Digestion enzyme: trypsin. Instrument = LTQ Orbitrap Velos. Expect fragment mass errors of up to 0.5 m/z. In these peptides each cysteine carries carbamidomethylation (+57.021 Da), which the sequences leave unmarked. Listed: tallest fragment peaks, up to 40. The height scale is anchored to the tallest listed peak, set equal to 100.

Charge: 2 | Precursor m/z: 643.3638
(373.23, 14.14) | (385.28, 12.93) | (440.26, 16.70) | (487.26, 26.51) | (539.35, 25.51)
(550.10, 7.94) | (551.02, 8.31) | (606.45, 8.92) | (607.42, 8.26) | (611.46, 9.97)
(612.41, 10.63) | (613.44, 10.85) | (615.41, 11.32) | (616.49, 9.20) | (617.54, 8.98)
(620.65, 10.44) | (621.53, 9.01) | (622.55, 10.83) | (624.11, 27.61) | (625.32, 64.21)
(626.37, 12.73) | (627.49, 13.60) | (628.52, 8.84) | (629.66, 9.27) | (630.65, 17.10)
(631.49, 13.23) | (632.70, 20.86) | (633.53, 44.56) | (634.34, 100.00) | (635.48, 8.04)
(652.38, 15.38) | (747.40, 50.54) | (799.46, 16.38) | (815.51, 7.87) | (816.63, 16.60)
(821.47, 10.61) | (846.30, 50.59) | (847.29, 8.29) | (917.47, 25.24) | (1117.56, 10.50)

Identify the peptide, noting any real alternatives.
PASLAVLFNPTR (99%)

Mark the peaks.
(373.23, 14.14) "y3" | (385.28, 12.93) "?" | (440.26, 16.70) "b5" | (487.26, 26.51) "y4" | (539.35, 25.51) "b6"
(550.10, 7.94) "y10-H2O²⁺" | (551.02, 8.31) "?" | (606.45, 8.92) "?" | (607.42, 8.26) "?" | (611.46, 9.97) "?"
(612.41, 10.63) "?" | (613.44, 10.85) "?" | (615.41, 11.32) "?" | (616.49, 9.20) "?" | (617.54, 8.98) "?"
(620.65, 10.44) "?" | (621.53, 9.01) "?" | (622.55, 10.83) "?" | (624.11, 27.61) "?" | (625.32, 64.21) "?"
(626.37, 12.73) "?" | (627.49, 13.60) "?" | (628.52, 8.84) "?" | (629.66, 9.27) "?" | (630.65, 17.10) "?"
(631.49, 13.23) "?" | (632.70, 20.86) "?" | (633.53, 44.56) "?" | (634.34, 100.00) "?" | (635.48, 8.04) "?"
(652.38, 15.38) "b7" | (747.40, 50.54) "y6" | (799.46, 16.38) "b8" | (815.51, 7.87) "?" | (816.63, 16.60) "?"
(821.47, 10.61) "?" | (846.30, 50.59) "y7" | (847.29, 8.29) "y7 iso1" | (917.47, 25.24) "y8" | (1117.56, 10.50) "y10"

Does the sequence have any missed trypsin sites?
No site was missed.

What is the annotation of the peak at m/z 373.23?
The signal at m/z 373.23 corresponds to y3, namely the last 3 residues (PTR), charge 1+.